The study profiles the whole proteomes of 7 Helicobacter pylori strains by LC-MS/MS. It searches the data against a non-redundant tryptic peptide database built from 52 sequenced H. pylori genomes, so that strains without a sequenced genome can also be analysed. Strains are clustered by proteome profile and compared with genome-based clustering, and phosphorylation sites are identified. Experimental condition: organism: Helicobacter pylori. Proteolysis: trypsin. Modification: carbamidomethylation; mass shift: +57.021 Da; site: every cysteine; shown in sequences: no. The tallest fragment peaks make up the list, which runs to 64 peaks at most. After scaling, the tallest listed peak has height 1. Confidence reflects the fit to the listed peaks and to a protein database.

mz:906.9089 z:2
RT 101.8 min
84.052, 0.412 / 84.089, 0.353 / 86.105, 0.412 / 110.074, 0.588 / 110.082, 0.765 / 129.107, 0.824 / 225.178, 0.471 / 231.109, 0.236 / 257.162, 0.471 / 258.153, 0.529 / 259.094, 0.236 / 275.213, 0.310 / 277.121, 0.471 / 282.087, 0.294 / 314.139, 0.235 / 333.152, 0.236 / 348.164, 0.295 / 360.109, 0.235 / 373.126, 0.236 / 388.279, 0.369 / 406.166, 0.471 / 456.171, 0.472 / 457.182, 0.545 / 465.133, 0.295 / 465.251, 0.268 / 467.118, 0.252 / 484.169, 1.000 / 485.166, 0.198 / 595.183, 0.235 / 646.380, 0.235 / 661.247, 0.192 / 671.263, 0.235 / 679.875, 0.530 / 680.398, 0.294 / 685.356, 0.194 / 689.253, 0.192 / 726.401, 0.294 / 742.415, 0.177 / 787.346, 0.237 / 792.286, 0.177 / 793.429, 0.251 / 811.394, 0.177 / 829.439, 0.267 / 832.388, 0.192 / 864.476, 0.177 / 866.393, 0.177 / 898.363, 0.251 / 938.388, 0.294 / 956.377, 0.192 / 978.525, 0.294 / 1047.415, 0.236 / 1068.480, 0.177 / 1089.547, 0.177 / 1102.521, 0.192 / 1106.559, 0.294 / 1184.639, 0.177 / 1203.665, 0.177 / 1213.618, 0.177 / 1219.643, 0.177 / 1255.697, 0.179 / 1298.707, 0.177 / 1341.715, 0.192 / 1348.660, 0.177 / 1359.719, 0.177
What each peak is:
275.213: y2
388.279: y3
465.133: b4
646.380: y5
689.253: b6-H2O
793.429: y6
864.476: y7
898.363: parent-NH3²⁺
956.377: b9-CH4SO
978.525: y8
1089.547: y9-NH3
1106.559: y9
1219.643: y10
1348.660: y11
Rank 1: M[+15.9949]SDDELQNAFEELKK
How sure: 0.99
Modified residues: oxidation on M1 | Error: -11.9 ppm | Backbone bonds with an ion: 9 of 14 | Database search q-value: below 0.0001 | Source protein: Protein translocase subunit SecA (secA, O25475) | Residues: 38-52 | Precursor neutral mass: 1811.803 Da | Order not shown by the fragments: M1-D4